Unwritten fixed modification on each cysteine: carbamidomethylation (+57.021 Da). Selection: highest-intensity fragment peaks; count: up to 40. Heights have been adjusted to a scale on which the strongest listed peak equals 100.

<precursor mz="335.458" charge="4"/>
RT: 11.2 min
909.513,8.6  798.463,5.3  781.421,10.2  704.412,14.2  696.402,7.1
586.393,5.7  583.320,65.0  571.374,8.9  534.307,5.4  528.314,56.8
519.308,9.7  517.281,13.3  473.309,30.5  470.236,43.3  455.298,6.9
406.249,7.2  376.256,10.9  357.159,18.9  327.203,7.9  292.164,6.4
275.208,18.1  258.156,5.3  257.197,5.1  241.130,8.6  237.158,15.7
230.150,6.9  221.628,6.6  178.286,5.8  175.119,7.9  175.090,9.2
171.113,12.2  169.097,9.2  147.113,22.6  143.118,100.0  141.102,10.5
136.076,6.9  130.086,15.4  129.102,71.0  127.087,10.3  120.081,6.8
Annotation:
147.113: y1 +K
275.208: y2 +K
376.256: y3 +T
473.309: y4 +P
237.158: y4^2
586.393: y5 +L
528.314: y9^2
171.113: b2 +GI
129.102: y1-H2O
130.086: y1-NH3
257.197: y2-H2O
455.298: y4-H2O
519.308: y9-H2O^2
143.118: a2
230.150: int TK
258.156: int TR
327.203: int PTK
470.236: int TRPD
Call: GIITRPDLPTKK
Assignment confidence: 99%
Modifications: none | Monoisotopic mass: 1337.8031 Da | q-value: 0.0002 | Neutral mass: 1337.803 Da | Order not fixed by the main ion series: G1-I2, T4-D7

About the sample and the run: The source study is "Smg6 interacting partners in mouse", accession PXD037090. The sample was obtained from Mus musculus. Adult mouse testis lysate in nondenaturing buffer; IP with anti-SMG6, anti-SMG7 or rabbit IgG on Dynabeads Protein G; washed; nanoLC (C18, 30 min gradient) Orbitrap MS with HCD data-dependent acquisition. Sample details: material: chromatoid body from testis; genotype: control (Smg6 floxed, Ngn3-Cre negative); extract: DDX4 immunoprecipitation (chromatoid body isolation). The digest was prepared with trypsin. Spectra were acquired by HCD fragmentation; the instrument was LTQ Orbitrap Elite.